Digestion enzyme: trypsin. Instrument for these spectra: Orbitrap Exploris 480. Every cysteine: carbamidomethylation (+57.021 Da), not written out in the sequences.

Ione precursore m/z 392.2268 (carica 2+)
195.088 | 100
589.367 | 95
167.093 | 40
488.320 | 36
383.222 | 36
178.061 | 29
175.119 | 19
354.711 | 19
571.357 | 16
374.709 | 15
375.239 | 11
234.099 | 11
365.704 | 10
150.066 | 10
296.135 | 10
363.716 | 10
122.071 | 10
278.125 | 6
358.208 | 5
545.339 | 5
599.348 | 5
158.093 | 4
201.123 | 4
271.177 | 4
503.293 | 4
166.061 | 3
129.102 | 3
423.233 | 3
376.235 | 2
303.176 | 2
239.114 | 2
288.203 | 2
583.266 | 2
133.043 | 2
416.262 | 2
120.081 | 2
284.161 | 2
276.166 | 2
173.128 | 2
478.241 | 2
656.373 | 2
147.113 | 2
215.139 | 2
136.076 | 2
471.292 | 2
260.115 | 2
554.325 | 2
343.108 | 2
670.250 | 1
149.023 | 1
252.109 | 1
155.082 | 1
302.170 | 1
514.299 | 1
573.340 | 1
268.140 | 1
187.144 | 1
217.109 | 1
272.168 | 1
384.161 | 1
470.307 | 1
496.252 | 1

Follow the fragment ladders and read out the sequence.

From precursor m/z 392.2268 and charge 2+, the neutral mass comes to 782.439 Da.

The y-ion series, read from the C-terminus, with a start of 19.018 (water plus a proton):
y1 175.119: +156.101 = R
y2 288.203: +113.084 = L/I
y3 375.239: +87.036 = S
y4 488.320: +113.081 = L/I
y5 589.367: +101.047 = T
Mass difference, last y ion to MH+: 194.08 = possibly G + H (order not shown)

The b ladder begins at 1.007 (a proton) and is read from the N-terminus:
b2 195.088: +194.081 = possibly G + H (order not shown)
b3 296.135: +101.047 = T
b5 496.252: +200.117 = possibly L/I + S, or T + V (order not shown)
(MH+ - H2O) less the final b ion: 269.18 = possibly L/I + R (order not shown)

Sequence with mass gaps: [194.081]TLSLR. L = Leu or Ile.

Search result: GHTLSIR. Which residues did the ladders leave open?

194.081 Da is GH, whose residues add up to 194.080.
The whole peptide comes to 782.440 Da, against 782.439 measured.

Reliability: 0.99
Matched peaks: y1-NH3 = 158.093, a2 = 167.093, internal LS-CO = 173.128, y1 = 175.119, internal TL-CO = 187.144, b2 = 195.088, internal LS = 201.123, internal TL = 215.139, internal HT = 239.114, a3 = 268.140, y2-NH3 = 271.177, b3-H2O = 278.125, internal TLS-H2O = 284.161, y2 = 288.203, b3 = 296.135, internal TLS = 302.170, y6-H2O 2+ = 354.711, y3-NH3 = 358.208, y6 2+ = 363.716, y3 = 375.239, precursor-H2O 2+ = 383.222, y4-H2O = 470.307, y4-NH3 = 471.292, b5-H2O = 478.241, y4 = 488.320, b5 = 496.252, y5-H2O = 571.357, y5 = 589.367